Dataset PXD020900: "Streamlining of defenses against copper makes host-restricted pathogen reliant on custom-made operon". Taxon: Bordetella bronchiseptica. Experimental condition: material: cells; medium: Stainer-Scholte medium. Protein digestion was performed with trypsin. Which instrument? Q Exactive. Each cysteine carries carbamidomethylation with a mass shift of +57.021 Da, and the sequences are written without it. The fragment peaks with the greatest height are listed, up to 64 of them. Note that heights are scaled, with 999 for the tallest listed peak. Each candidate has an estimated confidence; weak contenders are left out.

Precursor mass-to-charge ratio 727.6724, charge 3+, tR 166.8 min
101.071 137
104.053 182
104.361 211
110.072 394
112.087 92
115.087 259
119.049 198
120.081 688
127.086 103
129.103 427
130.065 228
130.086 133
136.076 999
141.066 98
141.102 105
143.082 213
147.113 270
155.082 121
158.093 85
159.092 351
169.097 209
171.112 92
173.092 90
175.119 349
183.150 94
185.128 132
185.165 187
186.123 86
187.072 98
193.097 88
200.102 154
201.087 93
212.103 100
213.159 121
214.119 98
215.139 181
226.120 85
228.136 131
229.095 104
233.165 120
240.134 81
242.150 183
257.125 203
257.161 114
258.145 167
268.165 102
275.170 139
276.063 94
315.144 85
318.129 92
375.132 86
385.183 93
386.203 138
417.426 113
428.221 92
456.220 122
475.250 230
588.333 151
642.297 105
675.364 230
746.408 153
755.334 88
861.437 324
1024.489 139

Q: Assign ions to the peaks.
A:
- 147.11: y(1)
- 275.17: y(2)
- 475.25: y(4)
- 588.33: y(5)
- 675.36: y(6)
- 746.41: y(7)
- 861.44: y(8)
- 1024.49: y(9)
- 143.08: b(2)
- 200.10: b(3)
- 257.13: b(4)
- 385.18: b(6)
- 456.22: b(7)
- 642.30: b(8)
- 129.10: y(1)-H2O
- 130.09: y(1)-NH3
- 257.16: y(2)-H2O
- 258.15: y(2)-NH3
- 386.20: y(3)-H2O
- 755.33: b(9)-H2O
- 115.09: a(2)
- 428.22: a(7)
- 173.09: internal-AE-CO
- 185.13: internal-LA
- 186.12: internal-VN-CO
- 187.07: internal-DA
- 201.09: internal-AE
- 214.12: internal-VN
- 229.10: internal-NN
- 315.14: internal-GAW
- 318.13: internal-WM
- 101.07: Imm-Q
- 104.05: Imm-M
- 136.08: Imm-Y
- 159.09: Imm-W

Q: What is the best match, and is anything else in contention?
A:
1. AAGGAGAWMVNNGYDASLAEQK | very high